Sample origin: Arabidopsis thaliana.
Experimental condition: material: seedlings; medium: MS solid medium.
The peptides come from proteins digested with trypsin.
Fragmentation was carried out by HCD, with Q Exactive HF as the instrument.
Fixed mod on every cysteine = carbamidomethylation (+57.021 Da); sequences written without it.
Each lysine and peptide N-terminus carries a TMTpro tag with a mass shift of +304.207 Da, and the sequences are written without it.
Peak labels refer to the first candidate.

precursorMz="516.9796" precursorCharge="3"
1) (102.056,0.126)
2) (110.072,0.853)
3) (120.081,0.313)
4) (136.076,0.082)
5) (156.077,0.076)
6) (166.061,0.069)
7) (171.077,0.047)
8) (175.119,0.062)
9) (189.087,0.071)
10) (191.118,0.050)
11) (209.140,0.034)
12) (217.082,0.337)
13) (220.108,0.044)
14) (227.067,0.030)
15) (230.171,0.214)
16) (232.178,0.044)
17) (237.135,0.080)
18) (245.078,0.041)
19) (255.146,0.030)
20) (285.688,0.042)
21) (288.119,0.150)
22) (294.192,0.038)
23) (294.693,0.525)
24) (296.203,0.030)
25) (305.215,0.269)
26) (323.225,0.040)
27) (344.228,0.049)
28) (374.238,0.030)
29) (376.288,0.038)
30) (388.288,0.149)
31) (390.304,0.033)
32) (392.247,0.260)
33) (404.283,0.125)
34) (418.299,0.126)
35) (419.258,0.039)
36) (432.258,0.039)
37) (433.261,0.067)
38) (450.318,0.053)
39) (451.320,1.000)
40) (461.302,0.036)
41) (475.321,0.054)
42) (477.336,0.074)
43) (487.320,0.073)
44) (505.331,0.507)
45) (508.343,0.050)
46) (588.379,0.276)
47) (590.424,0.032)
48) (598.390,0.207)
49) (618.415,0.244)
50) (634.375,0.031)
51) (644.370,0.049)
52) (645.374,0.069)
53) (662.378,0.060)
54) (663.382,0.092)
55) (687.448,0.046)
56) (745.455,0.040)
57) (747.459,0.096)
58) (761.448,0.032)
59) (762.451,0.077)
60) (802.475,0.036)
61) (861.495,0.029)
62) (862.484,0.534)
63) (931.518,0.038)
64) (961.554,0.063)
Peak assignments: 451.320 [y1] | 110.072 [H immonium] | 862.484 [b5] | 294.693 [y2++] | 505.331 [b2] | 217.082 [int(ED-CO)] | 588.379 [y2] | 305.215 [intact tag] | 392.247 [b1] | 618.415 [b3] | 102.056 [E immonium] | 747.459 [b4] | 237.135 [int(VH)] | 477.336 [a2] | 487.320 [b2-H2O] | 961.554 [b6] | 344.228 [y3++] | 687.448 [y3] | 245.078 [int(ED)] | 931.518 [y5] | 802.475 [y4] | 209.140 [int(VH-CO)] | 590.424 [a3] | 227.067 [int(ED-H2O)]
Matches:
  SLIEDVHK, probability 0.99
Monoisotopic mass: 1547.9168 Da; Mass error: +0.1 ppm; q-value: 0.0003; Measured neutral mass: 1547.917 Da; Residues whose order the peaks leave open: none